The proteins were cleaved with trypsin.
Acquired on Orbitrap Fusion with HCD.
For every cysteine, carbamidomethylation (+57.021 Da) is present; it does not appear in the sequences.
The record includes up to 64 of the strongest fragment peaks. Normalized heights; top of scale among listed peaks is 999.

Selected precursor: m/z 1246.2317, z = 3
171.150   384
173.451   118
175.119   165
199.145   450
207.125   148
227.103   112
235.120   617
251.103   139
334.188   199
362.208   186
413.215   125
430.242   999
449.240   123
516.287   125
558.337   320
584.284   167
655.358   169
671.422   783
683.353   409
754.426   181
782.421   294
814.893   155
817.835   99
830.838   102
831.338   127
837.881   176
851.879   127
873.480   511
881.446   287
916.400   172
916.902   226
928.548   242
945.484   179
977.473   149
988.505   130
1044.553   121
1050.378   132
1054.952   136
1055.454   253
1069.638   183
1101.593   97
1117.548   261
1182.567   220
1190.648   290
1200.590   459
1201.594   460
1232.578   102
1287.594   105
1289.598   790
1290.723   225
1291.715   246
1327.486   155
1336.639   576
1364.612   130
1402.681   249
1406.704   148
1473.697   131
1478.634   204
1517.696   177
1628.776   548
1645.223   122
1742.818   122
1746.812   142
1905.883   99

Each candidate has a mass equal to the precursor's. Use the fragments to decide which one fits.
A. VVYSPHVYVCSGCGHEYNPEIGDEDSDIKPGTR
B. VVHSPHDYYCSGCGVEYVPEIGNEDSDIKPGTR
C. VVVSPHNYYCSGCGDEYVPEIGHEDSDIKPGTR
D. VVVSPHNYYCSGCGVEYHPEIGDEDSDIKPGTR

Answer: A, VVYSPHVYVCSGCGHEYNPEIGDEDSDIKPGTR. Ion matches (b and y): 24 for A, 10 for B, 8 for C and 14 for D.

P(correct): 0.99
Labelled peaks: 171.150 a2+, 175.119 y1+, 199.145 b2+, 207.125 int. PH-CO, 227.103 int. PE, 235.120 int. PH, 251.103 int. YS, 334.188 int. PHV, 362.208 b3+, 413.215 y4-NH3+, 430.242 y4+, 449.240 b4+, 558.337 y5+, 655.358 a6+, 671.422 y6+, 683.353 b6+, 754.426 a7+, 782.421 b7+, 814.893 y15++, 851.879 b15++, 873.480 y8+, 916.400 b16++, 916.902 b16++ isotope, 945.484 b8+, 988.505 y9+, 1044.553 b9+, 1054.952 b18++, 1055.454 b18++ isotope, 1117.548 y10+, 1232.578 y11+, 1289.598 y12+, 1402.681 y13+, 1628.776 y15+, 1645.223 b29-H2O++, 1742.818 y16+, 1905.883 y17+